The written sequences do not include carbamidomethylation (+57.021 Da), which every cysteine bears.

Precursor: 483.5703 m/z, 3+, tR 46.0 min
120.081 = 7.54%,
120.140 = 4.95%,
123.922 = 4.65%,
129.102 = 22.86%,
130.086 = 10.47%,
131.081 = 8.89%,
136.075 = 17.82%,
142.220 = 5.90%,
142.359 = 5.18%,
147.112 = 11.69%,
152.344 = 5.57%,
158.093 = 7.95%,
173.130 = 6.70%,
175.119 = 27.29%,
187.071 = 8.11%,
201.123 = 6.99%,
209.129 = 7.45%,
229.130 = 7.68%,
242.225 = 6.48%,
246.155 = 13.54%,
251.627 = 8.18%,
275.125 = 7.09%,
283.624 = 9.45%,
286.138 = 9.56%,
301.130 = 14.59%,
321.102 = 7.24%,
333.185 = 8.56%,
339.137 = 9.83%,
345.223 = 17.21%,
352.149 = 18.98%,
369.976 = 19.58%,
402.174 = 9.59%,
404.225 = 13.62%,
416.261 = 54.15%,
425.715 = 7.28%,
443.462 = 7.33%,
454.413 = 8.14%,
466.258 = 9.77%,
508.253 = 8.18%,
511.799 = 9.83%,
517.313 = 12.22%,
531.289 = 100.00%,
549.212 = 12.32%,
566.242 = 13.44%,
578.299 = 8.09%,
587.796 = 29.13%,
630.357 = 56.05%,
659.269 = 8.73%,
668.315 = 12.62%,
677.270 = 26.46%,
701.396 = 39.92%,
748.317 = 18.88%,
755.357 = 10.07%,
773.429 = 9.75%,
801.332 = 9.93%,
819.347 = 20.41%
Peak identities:
ion	m/z
immonium Y	136.075
y_1-NH3	158.093
y_1	175.119
internal DA	187.071
y_2-NH3	229.130
y_2	246.155
internal AVD	286.138
b_2	301.130
b_5++	339.137
y_3	345.223
b_3	402.174
y_4	416.261
y_5	531.289
b_4	549.212
y_6	630.357
b_5-H2O	659.269
b_5	677.270
y_7	701.396
b_6	748.317
b_7-H2O	801.332
b_7	819.347
Proposed peptide: YHTM(ox)QAAVDAVAR
P(correct): 99%
Runners-up: none
Mods: oxidation on M4; Calculated monoisotopic mass: 1447.6878 Da; Error: +0.9 ppm; From protein: Nucleolar complex protein 4 homolog (NOC4L, Q9BVI4); Protein positions: 182-194; Taxon: Homo sapiens; Neutral mass: 1447.689 Da

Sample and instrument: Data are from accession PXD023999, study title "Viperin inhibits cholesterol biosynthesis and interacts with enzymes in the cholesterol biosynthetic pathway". The sample analysed here came from Homo sapiens. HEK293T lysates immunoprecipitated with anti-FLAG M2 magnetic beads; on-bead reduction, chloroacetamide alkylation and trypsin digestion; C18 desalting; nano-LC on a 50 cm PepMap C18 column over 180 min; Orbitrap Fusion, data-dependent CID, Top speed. Sample details: strain: HEK293T; material: cells; genotype: 3x-FLAG empty vector; treatment: anti-FLAG pull-down; extract: anti-FLAG immunoprecipitation. The enzyme used for digestion was trypsin. MS/MS on Orbitrap Fusion, fragmentation by HCD.